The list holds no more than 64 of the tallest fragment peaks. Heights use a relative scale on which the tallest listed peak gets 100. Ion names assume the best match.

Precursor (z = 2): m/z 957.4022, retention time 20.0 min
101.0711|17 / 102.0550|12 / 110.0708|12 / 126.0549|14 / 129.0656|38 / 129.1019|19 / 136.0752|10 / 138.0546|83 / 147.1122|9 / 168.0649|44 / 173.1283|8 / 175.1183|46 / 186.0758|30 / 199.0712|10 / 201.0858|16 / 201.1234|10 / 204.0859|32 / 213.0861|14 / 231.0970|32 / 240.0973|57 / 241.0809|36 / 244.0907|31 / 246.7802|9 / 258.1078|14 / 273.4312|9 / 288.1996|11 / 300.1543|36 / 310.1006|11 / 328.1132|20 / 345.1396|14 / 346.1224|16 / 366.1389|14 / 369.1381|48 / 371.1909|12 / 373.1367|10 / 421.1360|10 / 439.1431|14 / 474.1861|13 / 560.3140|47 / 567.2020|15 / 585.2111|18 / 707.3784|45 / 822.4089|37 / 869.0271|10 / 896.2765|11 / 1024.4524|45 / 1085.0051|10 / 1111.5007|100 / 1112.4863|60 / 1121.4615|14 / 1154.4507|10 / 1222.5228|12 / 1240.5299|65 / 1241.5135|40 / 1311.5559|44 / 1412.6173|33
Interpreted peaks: {"y1": 175.1183, "y2": 288.1996, "y5": 560.3140, "y6": 707.3784, "y7": 822.4089, "y9": 1024.4524, "y10": 1111.5007, "y11": 1240.5299, "y12": 1311.5559, "y13": 1412.6173, "b2": 258.1078, "y11-H2O": 1222.5228, "b2-H2O": 240.0973, "b2-NH3": 241.0809, "b3-H2O": 369.1381, "b5-H2O": 585.2111, "a1": 102.0550, "int(AE)": 201.0858, "int(Q[Deamidated]DT-H2O)": 328.1132, "int(Q[Deamidated]DT)": 346.1224, "Imm-Q": 101.0711}
Candidate peptides: {"EQQ[Deamidated]DTAESSDDFGSQLR": 0.98}
Precursor error: -1.3 ppm | Explained intensity: 51% | Backbone bonds with an ion: 11 of 16 | Taxon: Homo sapiens | Observed mass: 1912.790 Da

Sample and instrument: This sample is of Homo sapiens origin. Sample conditions: run type: fraction series; material: post-mortem brain tissue; clinical group: dementia; fraction: ERLIC fraction 18. The peptides come from proteins digested with trypsin. MS2 fragmentation method: HCD.